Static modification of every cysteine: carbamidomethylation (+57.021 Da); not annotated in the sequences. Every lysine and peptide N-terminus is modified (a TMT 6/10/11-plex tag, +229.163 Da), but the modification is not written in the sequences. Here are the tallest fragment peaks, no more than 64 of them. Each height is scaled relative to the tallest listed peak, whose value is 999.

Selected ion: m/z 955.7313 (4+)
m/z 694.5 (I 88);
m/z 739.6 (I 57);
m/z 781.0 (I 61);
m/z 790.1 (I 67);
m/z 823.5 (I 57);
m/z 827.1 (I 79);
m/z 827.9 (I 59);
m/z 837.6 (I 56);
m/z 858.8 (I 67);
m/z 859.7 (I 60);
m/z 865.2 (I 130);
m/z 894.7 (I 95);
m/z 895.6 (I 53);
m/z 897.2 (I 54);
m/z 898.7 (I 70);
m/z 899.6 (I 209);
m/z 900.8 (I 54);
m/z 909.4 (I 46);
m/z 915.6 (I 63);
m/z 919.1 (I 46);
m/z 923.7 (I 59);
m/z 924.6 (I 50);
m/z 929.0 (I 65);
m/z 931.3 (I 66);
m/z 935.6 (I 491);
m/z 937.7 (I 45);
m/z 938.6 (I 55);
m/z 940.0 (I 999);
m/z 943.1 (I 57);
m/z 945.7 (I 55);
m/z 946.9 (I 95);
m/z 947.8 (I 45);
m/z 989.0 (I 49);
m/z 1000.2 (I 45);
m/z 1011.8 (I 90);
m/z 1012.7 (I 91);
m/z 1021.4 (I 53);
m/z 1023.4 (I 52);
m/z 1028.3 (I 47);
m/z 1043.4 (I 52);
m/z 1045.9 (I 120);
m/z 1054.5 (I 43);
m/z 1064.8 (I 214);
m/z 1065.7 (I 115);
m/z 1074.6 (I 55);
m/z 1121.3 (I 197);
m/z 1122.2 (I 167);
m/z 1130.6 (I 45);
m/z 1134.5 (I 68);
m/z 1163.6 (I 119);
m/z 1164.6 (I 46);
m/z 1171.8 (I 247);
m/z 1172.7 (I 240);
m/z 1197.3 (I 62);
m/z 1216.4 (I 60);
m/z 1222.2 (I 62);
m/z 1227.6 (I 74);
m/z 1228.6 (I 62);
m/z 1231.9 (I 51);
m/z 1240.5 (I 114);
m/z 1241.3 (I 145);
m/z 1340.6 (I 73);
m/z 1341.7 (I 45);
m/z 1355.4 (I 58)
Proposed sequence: TTFDEAM[+15.9949]ADLHTLSEDSYKDSTLIMQ[+0.9840]LLR 45% or TTFDEAM[+15.9949]ADLHTLSEDSYKDSTLIMQLLR as its M+1 isotope 30%
Deamidation and a 13C precursor both add about 1 Da.
Interpreted peaks, assuming the first: b4+ (694.5), b5+ (823.5), y20+++ (865.2), b6+ (894.7), b6+ isotope (895.6), y13++ (899.6), b16++ (1011.8), b9+ (1227.6), b9+ isotope (1228.6), y19++ (1240.5), b10+ (1340.6), b10+ isotope (1341.7)

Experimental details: Species of origin: Homo sapiens. The proteins were cleaved with trypsin. MS/MS on Orbitrap Fusion Lumos, fragmentation by CID. Fragment tolerance: 0.5 m/z.